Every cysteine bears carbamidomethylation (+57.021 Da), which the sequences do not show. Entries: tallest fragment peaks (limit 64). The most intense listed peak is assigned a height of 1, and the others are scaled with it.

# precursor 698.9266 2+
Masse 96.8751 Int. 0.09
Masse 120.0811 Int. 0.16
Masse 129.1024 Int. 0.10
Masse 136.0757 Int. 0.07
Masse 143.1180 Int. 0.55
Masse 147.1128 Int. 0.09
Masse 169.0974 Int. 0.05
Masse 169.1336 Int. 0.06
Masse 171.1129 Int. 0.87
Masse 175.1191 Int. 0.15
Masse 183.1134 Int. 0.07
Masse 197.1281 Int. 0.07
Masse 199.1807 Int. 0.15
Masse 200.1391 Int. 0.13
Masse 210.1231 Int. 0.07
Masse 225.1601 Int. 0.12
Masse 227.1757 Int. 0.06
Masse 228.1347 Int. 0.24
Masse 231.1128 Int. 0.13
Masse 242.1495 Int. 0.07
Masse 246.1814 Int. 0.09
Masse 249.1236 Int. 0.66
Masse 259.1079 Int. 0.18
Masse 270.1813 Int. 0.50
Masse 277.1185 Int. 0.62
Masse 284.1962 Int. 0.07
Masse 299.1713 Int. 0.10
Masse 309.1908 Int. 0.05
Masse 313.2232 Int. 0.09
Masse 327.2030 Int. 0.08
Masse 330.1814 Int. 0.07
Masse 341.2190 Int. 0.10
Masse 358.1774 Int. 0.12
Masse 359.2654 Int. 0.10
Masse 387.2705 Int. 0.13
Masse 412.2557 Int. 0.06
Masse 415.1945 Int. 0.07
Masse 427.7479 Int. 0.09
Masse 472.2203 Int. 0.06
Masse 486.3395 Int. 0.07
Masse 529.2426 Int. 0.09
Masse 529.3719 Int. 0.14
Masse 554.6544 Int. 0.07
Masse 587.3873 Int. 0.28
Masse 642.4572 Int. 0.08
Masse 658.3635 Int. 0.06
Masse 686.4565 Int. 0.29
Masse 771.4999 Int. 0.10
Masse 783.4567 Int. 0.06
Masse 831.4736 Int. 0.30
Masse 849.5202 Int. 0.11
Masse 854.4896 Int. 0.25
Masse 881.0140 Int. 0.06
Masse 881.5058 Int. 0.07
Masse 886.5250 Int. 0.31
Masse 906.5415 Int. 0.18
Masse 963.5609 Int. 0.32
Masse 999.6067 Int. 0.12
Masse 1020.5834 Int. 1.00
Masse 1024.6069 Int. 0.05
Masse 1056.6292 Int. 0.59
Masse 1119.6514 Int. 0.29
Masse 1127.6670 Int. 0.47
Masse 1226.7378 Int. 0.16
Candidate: AVVAGLDELGLLVK - almost certain, 99%
Mods: none | Precursor mass error: +3.5 ppm | Matched intensity: 42% | Bonds covered: 11 of 13 | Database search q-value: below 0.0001 | Order taken from the database: A1-V2, G10-L11
Peak labels:
y1-H2O: 129.10
a2: 143.12
y1: 147.11
b2: 171.11
int. LL-CO: 199.18
int. LL: 227.18
int. VAG: 228.13
int. AGL: 242.15
y2: 246.18
b3: 270.18
int. LGL: 284.20
a4: 313.22
int. VVAG: 327.20
b4: 341.22
y3: 359.27
y5: 529.37
y6: 642.46
y7: 771.50
y8: 886.53
y9: 999.61
y10: 1056.63
y11: 1127.67
y12: 1226.74
Looks chimeric with: EFVGGGYVTVLVR/2 at m/z 698.39, with y1 175.12, b2 277.12, y3 387.27, y4 486.34, y5 587.39, y6 686.46, y7 849.52, y8 906.54, y9 963.56, y10 1020.58, y11 1119.65

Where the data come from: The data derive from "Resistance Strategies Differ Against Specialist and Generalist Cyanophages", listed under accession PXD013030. Sample details: organism: Synechococcus; treatment: cyanophage infection. Proteins were cut into peptides with trypsin. MS2 spectra: HCD, acquired on Q Exactive.